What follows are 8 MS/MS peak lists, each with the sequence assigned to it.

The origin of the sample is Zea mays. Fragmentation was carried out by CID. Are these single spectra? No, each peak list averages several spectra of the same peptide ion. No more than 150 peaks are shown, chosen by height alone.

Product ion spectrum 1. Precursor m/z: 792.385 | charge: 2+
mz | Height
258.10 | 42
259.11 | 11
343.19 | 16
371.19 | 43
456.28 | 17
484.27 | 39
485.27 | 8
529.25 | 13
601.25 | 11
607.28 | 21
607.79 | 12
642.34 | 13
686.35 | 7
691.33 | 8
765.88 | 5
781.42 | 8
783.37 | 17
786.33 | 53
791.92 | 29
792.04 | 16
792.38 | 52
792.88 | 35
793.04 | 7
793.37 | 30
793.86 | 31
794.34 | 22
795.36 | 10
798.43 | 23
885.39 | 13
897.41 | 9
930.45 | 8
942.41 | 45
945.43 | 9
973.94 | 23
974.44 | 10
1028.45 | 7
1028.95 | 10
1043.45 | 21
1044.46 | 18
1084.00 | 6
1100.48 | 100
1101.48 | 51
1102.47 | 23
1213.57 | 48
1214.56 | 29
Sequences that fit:
1) GEAIIGTGVGQHQMW | almost certain
Chemical formula: C69H106N20O21S
Intensity explained: 80%
Bond coverage: 8 of 14
Residues the ladder does not order: G1-A3, G10-Q11, H12-W15
Peak annotations:
- y10, 1100.48
- y6, 786.33
- p++, 792.38
- y10 isotope, 1101.48
- y11, 1213.57
- y8, 942.41
- b4, 371.19
- b3, 258.10
- b5, 484.27
- p++ isotope, 792.88
- p++ 3rd isotope, 793.86
- p++ 2nd isotope, 793.37
- y11 isotope, 1214.56
- b9, 798.43
- y10 2nd isotope, 1102.47
- y9, 1043.45
- y11++, 607.28
- y9 isotope, 1044.46
- a5, 456.28
- p-H2O++, 783.37
- a4, 343.19
- y7, 885.39
- b7, 642.34
- y11++ isotope, 607.79
- b3 isotope, 259.11
- y4, 601.25
- b5 isotope, 485.27

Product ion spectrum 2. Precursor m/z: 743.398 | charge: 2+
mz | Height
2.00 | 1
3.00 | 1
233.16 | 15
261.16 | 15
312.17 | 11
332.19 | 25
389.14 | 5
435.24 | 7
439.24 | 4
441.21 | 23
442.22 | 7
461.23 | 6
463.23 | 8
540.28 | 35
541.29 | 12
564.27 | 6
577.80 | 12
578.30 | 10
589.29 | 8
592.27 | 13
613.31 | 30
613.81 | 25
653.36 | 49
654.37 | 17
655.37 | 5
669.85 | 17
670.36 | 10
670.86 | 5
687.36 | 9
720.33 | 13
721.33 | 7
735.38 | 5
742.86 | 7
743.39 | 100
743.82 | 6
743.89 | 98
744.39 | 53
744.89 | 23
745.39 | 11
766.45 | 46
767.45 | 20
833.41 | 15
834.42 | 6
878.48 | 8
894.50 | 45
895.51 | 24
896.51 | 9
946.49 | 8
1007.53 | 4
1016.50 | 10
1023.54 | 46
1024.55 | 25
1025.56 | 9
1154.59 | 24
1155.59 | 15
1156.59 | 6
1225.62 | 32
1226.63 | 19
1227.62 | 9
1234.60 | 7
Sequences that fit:
1) FLAMEQLLVEHR | almost certain
Chemical formula: C67H108N18O18S
Intensity explained: 93%
Bond coverage: 10 of 11
Residues the ladder does not order: H11-R12
Peak annotations:
- p++, 743.39
- p++ isotope, 743.89
- p++ 2nd isotope, 744.39
- y5, 653.36
- y6, 766.45
- y8, 1023.54
- y7, 894.50
- y4, 540.28
- y10, 1225.62
- y10++, 613.31
- y8 isotope, 1024.55
- b3, 332.19
- y10++ isotope, 613.81
- y7 isotope, 895.51
- y9, 1154.59
- p++ 3rd isotope, 744.89
- y3, 441.21
- y6 isotope, 767.45
- y10 isotope, 1226.63
- y5 isotope, 654.37
- y11++, 669.85
- y9 isotope, 1155.59
- b2, 261.16
- a2, 233.16
- b7, 833.41
- b6, 720.33
- b5, 592.27
- y9++, 577.80
- y4 isotope, 541.29
- y2, 312.17
- y9++ isotope, 578.30
- y11++ isotope, 670.36
- y8 2nd isotope, 1025.56
- y10 2nd isotope, 1227.62
- y7 2nd isotope, 896.51
- b8, 946.49
- b4, 463.23
- a4, 435.24
- b6 isotope, 721.33
- y3 isotope, 442.22
- y9 2nd isotope, 1156.59
- b7 isotope, 834.42
- a5, 564.27
- int(MEQ), 389.14
- y11++ 2nd isotope, 670.86
- y5 2nd isotope, 655.37
- y7-NH3++, 439.24

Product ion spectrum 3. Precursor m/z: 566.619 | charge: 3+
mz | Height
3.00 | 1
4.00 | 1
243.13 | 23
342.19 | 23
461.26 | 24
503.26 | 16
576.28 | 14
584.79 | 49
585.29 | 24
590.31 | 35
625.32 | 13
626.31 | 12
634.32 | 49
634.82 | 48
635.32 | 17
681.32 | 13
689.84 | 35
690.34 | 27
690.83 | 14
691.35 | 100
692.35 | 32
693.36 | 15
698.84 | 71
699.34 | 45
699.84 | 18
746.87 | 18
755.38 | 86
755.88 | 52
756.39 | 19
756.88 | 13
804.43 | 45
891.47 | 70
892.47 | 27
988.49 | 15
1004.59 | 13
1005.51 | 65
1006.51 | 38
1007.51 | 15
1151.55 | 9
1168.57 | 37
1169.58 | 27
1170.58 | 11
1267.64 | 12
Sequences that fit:
1) GMLEVYNSLTEEGKK | almost certain
Chemical formula: C73H120N18O26S
Intensity explained: 97%
Bond coverage: 10 of 14
Residues the ladder does not order: G1-M2, E12-K15
Peak annotations:
- y6, 691.35
- y13++, 755.38
- y12++, 698.84
- y8, 891.47
- y9, 1005.51
- y13++ isotope, 755.88
- y10++, 584.79
- y11++, 634.32
- y11++ isotope, 634.82
- y7, 804.43
- y12++ isotope, 699.34
- y9 isotope, 1006.51
- y10, 1168.57
- y5, 590.31
- y12-H2O++, 689.84
- y6 isotope, 692.35
- y8 isotope, 892.47
- y12-H2O++ isotope, 690.34
- y10 isotope, 1169.58
- y10++ isotope, 585.29
- y4, 461.26
- int(LEV), 342.19
- int(LE), 243.13
- y13++ 2nd isotope, 756.39
- y12++ 2nd isotope, 699.84
- y13-NH3++, 746.87
- y11++ 2nd isotope, 635.32
- y9++, 503.26
- y9-NH3, 988.49
- y6 2nd isotope, 693.36
- y9 2nd isotope, 1007.51
- y12-H2O++ 2nd isotope, 690.83
- y10-NH3++, 576.28
- y11-H2O++, 625.32
- y13++ 3rd isotope, 756.88
- y11, 1267.64
- y10 2nd isotope, 1170.58
- y10-NH3, 1151.55

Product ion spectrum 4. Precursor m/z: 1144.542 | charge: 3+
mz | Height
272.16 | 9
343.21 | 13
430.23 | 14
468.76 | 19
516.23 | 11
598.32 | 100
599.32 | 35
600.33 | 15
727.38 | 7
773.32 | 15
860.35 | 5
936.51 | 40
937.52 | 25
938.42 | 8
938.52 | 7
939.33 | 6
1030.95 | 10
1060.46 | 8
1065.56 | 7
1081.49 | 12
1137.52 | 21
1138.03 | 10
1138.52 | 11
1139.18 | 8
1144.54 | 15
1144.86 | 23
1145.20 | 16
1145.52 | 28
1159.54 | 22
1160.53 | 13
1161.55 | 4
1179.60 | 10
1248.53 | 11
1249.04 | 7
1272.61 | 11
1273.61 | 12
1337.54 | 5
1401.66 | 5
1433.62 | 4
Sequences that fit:
1) EASEVQESSLVLEGVDTSSMSSNEPLQPASAPR | highly likely
Chemical formula: C141H231N39O58S
Intensity explained: 80%
Bond coverage: 14 of 32
Residues the ladder does not order: E1-V5, Q6-E7, S9-L10, G14-S22, P25-Q27, P28-A29, P32-R33
Peak annotations:
- y6, 598.32
- y9, 936.51
- y6 isotope, 599.32
- p+++ 3rd isotope, 1145.52
- y9 isotope, 937.52
- p+++ isotope, 1144.86
- b11, 1159.54
- y9++, 468.76
- p+++ 2nd isotope, 1145.20
- y6 2nd isotope, 600.33
- p+++, 1144.54
- b7, 773.32
- y4, 430.23
- b11 isotope, 1160.53
- y3, 343.21
- b12 isotope, 1273.61
- b5, 516.23
- b12, 1272.61
- y11, 1179.60
- y2, 272.16
- b10, 1060.46
- y9 2nd isotope, 938.52
- y10, 1065.56
- b13, 1401.66
- b8, 860.35
- y11-H2O, 1161.55

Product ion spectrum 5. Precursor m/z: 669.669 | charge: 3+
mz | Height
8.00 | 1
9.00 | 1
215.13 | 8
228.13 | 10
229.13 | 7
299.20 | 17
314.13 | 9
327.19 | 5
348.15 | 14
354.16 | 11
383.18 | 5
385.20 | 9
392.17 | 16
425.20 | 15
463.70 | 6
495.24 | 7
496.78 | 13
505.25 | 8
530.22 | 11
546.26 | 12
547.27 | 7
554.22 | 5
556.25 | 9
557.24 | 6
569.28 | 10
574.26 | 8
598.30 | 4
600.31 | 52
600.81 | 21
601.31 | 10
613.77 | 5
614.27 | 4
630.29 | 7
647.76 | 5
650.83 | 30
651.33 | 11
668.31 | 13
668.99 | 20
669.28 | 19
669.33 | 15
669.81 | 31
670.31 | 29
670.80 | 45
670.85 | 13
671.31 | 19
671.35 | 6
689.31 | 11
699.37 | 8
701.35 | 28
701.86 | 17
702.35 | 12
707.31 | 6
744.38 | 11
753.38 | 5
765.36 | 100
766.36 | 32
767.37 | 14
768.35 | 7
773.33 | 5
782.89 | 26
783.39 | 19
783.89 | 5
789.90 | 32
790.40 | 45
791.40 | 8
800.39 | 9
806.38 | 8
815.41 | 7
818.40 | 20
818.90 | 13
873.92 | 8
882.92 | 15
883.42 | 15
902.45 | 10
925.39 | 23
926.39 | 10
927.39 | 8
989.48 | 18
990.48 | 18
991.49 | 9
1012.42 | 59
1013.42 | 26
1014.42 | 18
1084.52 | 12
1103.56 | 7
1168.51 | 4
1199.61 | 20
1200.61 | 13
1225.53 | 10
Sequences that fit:
1) ELEAYTTPISSAENEKPK | almost certain
Chemical formula: C87H139N21O33
Intensity explained: 34%
Bond coverage: 10 of 17
Residues the ladder does not order: E1-L2, P8-I9, E13-K18
Peak annotations:
- y11++, 600.31
- y12++, 650.83
- y13++, 701.35
- y14++, 782.89
- y11++ isotope, 600.81
- y11, 1199.61
- y15++, 818.40
- y14++ isotope, 783.39
- y9, 989.48
- y9 isotope, 990.48
- y13++ isotope, 701.86
- y16++ isotope, 883.42
- b4-H2O, 425.20
- y16++, 882.92
- y15++ isotope, 818.90
- y11 isotope, 1200.61
- y12++ isotope, 651.33
- b3-H2O, 354.16
- b6-H2O, 689.31
- y6, 744.38
- y8, 902.45
- y11++ 2nd isotope, 601.31
- y9 2nd isotope, 991.49
- int(PISS), 385.20
- a2, 215.13
- y7, 815.41
- y9++, 495.24
- b6, 707.31
- y14++ 2nd isotope, 783.89
- y5-NH3, 598.30

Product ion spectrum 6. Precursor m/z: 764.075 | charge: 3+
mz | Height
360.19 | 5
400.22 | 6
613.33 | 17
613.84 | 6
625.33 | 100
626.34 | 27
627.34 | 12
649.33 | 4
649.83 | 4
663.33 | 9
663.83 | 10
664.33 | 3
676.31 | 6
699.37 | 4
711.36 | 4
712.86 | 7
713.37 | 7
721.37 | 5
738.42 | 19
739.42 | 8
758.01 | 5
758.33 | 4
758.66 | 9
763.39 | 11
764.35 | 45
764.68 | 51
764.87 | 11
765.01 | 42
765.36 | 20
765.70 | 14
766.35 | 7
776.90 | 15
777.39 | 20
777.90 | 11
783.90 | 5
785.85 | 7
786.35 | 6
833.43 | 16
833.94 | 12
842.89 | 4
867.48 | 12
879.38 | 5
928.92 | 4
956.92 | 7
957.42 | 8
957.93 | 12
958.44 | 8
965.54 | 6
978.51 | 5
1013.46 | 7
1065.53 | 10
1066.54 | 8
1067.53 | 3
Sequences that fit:
1) FLAQNHGPLSPYVQIPQQPR | highly likely
Chemical formula: C105H160N30O28
Intensity explained: 52%
Bond coverage: 8 of 19
Residues the ladder does not order: F1-H6, G7-L9, P11-Y12, P16-Q17, Q18-R20
Peak annotations:
- y5, 625.33
- y5 isotope, 626.34
- b14++ isotope, 777.39
- y6, 738.42
- y10++, 613.33
- b15++, 833.43
- b14++, 776.90
- y5 2nd isotope, 627.34
- b15++ isotope, 833.94
- b14++ 2nd isotope, 777.90
- b12++ isotope, 663.83
- b10, 1065.53
- b12++, 663.33
- b10 isotope, 1066.54
- y6 isotope, 739.42
- b13++, 712.86
- b13++ isotope, 713.37
- y10++ isotope, 613.84
- y8, 965.54
- y3, 400.22
- b9, 978.51
- int(PYV), 360.19
- y6-NH3, 721.37
- b6, 711.36
- b12++ 2nd isotope, 664.33
- b10 2nd isotope, 1067.53

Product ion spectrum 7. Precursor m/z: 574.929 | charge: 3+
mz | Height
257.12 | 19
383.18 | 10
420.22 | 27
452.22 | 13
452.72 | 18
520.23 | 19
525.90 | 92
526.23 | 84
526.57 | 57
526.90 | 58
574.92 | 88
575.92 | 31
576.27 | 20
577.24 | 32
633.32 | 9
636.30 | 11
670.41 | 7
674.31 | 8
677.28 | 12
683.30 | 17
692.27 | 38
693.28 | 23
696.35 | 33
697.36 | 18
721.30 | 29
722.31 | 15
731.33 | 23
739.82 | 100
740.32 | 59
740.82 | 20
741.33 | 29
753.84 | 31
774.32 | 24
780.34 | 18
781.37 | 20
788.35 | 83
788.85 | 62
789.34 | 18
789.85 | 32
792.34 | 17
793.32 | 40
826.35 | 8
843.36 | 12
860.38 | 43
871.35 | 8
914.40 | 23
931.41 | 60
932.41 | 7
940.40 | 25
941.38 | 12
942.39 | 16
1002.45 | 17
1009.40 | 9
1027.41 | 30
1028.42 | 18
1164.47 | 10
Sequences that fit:
1) FPGGVTHSFTDSAEDR | almost certain
Chemical formula: C74H107N21O27
Intensity explained: 59%
Bond coverage: 8 of 15
Residues the ladder does not order: G3-T6, S12-R16
Peak annotations:
- y14++, 739.82
- y15+++, 525.90
- p+++, 574.92
- y15+++ isotope, 526.23
- y15++, 788.35
- y15++ isotope, 788.85
- y14++ isotope, 740.32
- y15+++ 3rd isotope, 526.90
- y15+++ 2nd isotope, 526.57
- y7, 793.32
- y6, 692.27
- y5, 577.24
- y9, 1027.41
- y14++ 3rd isotope, 741.33
- y8, 940.40
- y6 isotope, 693.28
- y14++ 2nd isotope, 740.82
- y9 isotope, 1028.42
- y8 isotope, 941.38
- b8-H2O++, 383.18
- y10, 1164.47
- y9-H2O, 1009.40

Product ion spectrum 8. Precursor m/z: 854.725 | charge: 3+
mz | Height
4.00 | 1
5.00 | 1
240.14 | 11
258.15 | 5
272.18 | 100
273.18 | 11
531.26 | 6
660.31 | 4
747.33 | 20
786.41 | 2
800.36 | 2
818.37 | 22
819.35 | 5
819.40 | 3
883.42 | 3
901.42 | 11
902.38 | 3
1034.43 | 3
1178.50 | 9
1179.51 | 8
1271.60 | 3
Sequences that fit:
1) GSLLNDWDIQEIGSSEASEGSDPR | highly likely
Chemical formula: C106H164N30O44
Intensity explained: 95%
Bond coverage: 11 of 23
Residues the ladder does not order: G1-L3, L4-W7, I9-E11, G13-S14, S15-E16, G20-D22, P23-R24
Peak annotations:
- y2, 272.18
- y8, 818.37
- y7, 747.33
- b3-H2O, 240.14
- b8, 901.42
- y2 isotope, 273.18
- y12, 1178.50
- y12 isotope, 1179.51
- y5, 531.26
- b3, 258.15
- y6, 660.31
- b11, 1271.60
- y10, 1034.43
- b8-H2O, 883.42
- b7, 786.41
- y8-H2O, 800.36